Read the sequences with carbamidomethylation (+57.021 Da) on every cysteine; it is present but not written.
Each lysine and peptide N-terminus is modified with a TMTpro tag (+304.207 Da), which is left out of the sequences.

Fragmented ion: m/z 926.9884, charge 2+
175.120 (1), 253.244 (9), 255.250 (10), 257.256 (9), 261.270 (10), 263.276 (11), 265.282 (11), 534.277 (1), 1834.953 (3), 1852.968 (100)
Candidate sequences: {"NDITGSLSNPEVFR": "60%"}
Measured neutral mass: 1851.962 Da
Ion assignments: y1 175.120; b2 534.277; precursor 1852.968

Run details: The sample comes from Cricetulus griseus. The sample: run type: fraction series; strain: CHO-K1 GS; material: cells; extract: tryptic peptides, high pH reversed-phase fraction; fraction: fraction 3. Digestion was done with trypsin. Mass spectrometer: timsTOF Pro.